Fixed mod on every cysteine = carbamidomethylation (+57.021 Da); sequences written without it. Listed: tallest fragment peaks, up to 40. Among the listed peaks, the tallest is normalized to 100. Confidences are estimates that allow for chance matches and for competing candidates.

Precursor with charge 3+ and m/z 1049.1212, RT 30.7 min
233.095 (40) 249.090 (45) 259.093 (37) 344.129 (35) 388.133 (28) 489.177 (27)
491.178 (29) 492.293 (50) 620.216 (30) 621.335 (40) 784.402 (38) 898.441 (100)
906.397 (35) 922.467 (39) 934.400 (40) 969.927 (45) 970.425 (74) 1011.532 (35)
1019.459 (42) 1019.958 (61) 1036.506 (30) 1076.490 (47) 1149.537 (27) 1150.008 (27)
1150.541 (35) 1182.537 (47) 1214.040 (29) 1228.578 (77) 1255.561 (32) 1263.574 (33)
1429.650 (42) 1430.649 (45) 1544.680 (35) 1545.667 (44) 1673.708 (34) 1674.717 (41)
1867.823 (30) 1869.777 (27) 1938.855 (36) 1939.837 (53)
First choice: MTEEEVEM[Oxidation]LVAGHEDSNGCINYEAFVR
How sure: very high, 99%
PTMs: oxidation on M8 | Calculated monoisotopic mass: 3144.3475 Da | Precursor mass error: -1.8 ppm | Share of listed intensity explained: 70% | Bond coverage: 17 of 26 | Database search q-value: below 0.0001 | Taxon: Homo sapiens | Order not shown by the fragments: M1-T2, M8-L9, G12-H13, S16-N17, G18-C19, A24-R27
Fragment matches:
ion	m/z
b2	233.10
internal EE	259.09
b3-18	344.13
internal EEE	388.13
b4	491.18
y4	492.29
b5	620.22
y5	621.34
y6	784.40
y7	898.44
y16^2	934.40
y17^2	969.93
y17^2 M+1	970.43
y8	1011.53
y18^2	1019.46
y18^2 M+1	1019.96
y20^2	1149.54
y21^2	1214.04
y10	1228.58
y22^2	1263.57
y12	1429.65
y12 M+1	1430.65
y13	1544.68
y14	1673.71
y14 M+1	1674.72
y16	1867.82
y17	1938.86

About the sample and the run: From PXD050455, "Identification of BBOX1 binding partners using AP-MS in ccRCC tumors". Species: Homo sapiens. Enzymatic digestion was performed using trypsin. MS2 spectra: HCD, acquired on Q Exactive HF.